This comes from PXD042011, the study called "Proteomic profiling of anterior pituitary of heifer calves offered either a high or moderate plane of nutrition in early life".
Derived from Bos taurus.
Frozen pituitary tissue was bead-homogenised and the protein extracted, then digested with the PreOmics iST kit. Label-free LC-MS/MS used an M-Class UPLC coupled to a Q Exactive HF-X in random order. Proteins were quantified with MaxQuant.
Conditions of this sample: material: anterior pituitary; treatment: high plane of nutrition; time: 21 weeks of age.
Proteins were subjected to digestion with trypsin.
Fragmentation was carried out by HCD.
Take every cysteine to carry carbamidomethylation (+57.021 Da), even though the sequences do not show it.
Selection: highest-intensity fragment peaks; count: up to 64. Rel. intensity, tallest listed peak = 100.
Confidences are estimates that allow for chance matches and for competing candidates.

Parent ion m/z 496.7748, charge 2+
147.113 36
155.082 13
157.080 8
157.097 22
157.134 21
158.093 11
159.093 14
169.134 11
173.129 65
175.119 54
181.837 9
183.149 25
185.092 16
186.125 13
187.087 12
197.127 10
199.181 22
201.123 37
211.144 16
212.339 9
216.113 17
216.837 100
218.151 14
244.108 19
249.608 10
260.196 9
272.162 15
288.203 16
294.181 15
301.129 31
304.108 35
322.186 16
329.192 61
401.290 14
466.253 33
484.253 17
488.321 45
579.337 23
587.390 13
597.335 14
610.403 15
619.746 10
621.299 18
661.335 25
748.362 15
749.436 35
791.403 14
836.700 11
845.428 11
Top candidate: GWGLLHPGR
Probability: 0.99
Molecular formula: C46H69N15O10
Calculated monoisotopic mass: 991.5352 Da
Share of listed intensity explained: 27%
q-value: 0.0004
Protein: procollagen-lysine 5-dioxygenase (PLOD3, F1MET0)
Protein positions: 719-727
Neutral mass: 991.535 Da
Residues the ladder does not order: G1-W2, P7-G8
Peak annotations: 175.119 y1, 329.192 y3, 466.253 y4, 579.337 y5, 749.436 y7, 244.108 b2, 301.129 b3, 158.093 y1-17, 216.113 a2, 159.093 immonium W